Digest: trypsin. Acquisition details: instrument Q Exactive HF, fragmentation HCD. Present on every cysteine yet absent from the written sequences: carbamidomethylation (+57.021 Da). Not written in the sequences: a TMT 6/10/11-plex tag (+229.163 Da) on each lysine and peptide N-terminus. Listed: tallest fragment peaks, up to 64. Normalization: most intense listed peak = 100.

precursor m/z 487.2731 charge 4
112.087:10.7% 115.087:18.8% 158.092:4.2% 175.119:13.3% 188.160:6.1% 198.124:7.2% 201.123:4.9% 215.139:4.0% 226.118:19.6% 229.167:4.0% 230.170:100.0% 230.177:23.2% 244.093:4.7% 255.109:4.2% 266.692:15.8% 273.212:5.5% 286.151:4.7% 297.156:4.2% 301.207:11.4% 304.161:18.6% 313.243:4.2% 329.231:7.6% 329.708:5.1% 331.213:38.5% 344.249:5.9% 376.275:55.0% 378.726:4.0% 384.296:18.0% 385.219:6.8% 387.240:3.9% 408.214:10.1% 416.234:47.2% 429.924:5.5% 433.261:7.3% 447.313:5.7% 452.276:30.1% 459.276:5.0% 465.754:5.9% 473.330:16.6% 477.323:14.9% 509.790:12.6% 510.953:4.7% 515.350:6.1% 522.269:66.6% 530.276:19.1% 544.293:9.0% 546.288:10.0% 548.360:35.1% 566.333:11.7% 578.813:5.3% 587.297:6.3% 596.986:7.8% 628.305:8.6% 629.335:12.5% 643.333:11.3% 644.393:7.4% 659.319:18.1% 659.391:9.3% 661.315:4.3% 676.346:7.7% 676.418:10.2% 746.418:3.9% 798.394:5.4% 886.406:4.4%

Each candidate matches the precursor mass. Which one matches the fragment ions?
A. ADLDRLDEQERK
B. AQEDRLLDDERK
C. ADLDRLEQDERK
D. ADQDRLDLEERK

Candidate D.

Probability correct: 0.99
Peak identities:
y1: 376.275
y2++: 266.692
y3++: 331.213
y5++: 452.276
y6++: 509.790
y7++: 566.333
y8+++: 429.924
y10+++: 510.953
b1: 301.207
b2: 416.234
b3: 544.293
b4: 659.319
b5++: 408.214
b7++: 522.269
b8++: 578.813
b9++: 643.333
y2-NH3: 515.350
b5-NH3: 798.394
a1: 273.212
DQ internal: 244.093
ER internal: 286.151
DRL internal: 385.219
imm(R-NH3): 112.087
whole tag: 230.170